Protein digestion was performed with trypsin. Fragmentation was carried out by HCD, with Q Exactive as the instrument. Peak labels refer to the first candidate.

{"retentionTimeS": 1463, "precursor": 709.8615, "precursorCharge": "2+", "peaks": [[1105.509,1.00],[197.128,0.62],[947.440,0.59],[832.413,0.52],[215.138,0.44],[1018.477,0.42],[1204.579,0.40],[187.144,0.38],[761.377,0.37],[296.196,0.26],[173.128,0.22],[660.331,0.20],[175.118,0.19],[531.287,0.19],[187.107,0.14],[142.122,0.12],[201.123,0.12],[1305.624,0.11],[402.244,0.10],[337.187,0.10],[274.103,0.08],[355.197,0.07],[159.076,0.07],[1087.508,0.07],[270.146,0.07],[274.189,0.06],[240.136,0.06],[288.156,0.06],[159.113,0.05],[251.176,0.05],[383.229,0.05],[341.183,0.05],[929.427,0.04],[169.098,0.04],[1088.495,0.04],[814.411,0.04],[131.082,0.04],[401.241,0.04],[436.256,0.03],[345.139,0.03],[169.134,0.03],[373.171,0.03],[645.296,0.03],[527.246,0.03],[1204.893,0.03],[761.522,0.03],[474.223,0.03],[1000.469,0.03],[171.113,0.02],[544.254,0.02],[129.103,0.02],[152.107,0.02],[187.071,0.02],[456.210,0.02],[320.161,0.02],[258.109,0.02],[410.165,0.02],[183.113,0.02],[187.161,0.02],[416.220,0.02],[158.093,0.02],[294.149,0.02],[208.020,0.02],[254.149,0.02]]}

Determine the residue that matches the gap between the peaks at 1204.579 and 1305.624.
They sit 101.045 apart, and that matches threonine (T) (residue mass 101.048).

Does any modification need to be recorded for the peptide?
No, nothing to report.

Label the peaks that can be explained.
175.12 -> y1, 274.19 -> y2, 402.24 -> y3, 531.29 -> y4, 660.33 -> y5, 761.38 -> y6, 832.41 -> y7, 947.44 -> y8, 474.22 -> y8++, 1018.48 -> y9, 1105.51 -> y10, 1204.58 -> y11, 1305.62 -> y12, 215.14 -> b2, 401.24 -> b4, 158.09 -> y1-NH3, 929.43 -> y8-H2O, 1000.47 -> y9-H2O, 1087.51 -> y10-H2O, 544.25 -> y10-H2O++, 197.13 -> b2-H2O, 296.20 -> b3-H2O, 383.23 -> b4-H2O, 187.14 -> a2, 131.08 -> int(SA-CO), 159.08 -> int(SA), 159.11 -> int(VS-CO), 169.10 -> int(VS-H2O), 173.13 -> int(TV-CO), 183.11 -> int(TV-H2O), 187.07 -> int(AD), 187.11 -> int(VS), 201.12 -> int(TV), 258.11 -> int(EQ), 270.15 -> int(TVS-H2O), 274.10 -> int(SAD), 288.16 -> int(TVS), 345.14 -> int(SADA), 373.17 -> int(VSAD)

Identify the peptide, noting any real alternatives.
ITVSADATEEQVR - 99%

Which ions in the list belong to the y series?
y1, y2, y3, y4, y5, y6, y7, y8, y9, y10, y11 and y12.

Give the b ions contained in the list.
b2 and b4.